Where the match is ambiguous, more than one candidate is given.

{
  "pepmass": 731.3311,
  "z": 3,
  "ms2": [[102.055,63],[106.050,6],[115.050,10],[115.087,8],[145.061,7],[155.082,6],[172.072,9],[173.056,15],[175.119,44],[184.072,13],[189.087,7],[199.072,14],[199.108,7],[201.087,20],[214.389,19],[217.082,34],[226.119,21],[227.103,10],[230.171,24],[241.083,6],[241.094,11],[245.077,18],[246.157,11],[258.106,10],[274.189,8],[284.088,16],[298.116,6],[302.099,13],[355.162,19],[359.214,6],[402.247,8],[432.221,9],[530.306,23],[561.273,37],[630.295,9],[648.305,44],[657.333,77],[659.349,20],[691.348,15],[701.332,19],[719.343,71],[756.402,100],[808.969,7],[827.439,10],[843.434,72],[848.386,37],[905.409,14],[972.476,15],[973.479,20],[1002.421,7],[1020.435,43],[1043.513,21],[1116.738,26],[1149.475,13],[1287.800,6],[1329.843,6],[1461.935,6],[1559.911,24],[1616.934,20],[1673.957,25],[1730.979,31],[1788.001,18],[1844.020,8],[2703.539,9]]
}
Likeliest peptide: (+229.16)-ESDSAEGDEAESPEQQVR
Match confidence: confident
Modifications: a TMT 6/10/11-plex tag on the N-terminus
Monoisotopic mass: 2190.9716 Da
Precursor error: -0.0 ppm
Cleavages seen: 16 of 17
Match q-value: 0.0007
Source protein: DENN domain-containing protein 1A (DENND1A, Q8TEH3)
Organism: Homo sapiens
Peaks accounted for: 102.055 -> imm(E); 145.061 -> int(GD-CO); 173.056 -> int(GD); 175.119 -> y1; 189.087 -> int(ES-CO); 199.072 -> int(ES-H2O); 199.108 -> int(PE-CO); 201.087 -> int(AE); 217.082 -> int(ES); 227.103 -> int(PE); 230.171 -> cleaved tag; 245.077 -> int(DE); 274.189 -> y2; 284.088 -> int(EGD-H2O); 302.099 -> int(EGD); 355.162 -> int(PEQ); 359.214 -> b1; 402.247 -> y3; 530.306 -> y4; 561.273 -> b3; 630.295 -> b4-H2O; 648.305 -> b4; 659.349 -> y5; 691.348 -> a5; 701.332 -> b5-H2O; 719.343 -> b5; 756.402 -> y6; 843.434 -> y7; 848.386 -> b6; 905.409 -> b7; 972.476 -> y8; 1002.421 -> b8-H2O; 1020.435 -> b8; 1043.513 -> y9; 1149.475 -> b9

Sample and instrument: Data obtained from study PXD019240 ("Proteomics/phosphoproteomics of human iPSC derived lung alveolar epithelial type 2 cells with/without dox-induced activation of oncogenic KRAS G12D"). The sample was prepared from Homo sapiens. The sample: strain: iPSC line with NKX2-1 GFP and SFTPC tdTomato reporters; material: iPSC-derived alveolar epithelial type 2 cells; genotype: doxycycline-inducible KRAS G12D in AAVS1; extract: whole proteome; tmt mix: doxycycline vs vehicle. Proteolytic enzyme: trypsin. Source instrument: Q Exactive HF-X. The software merged each recognised isotope cluster into one peak at charge 1.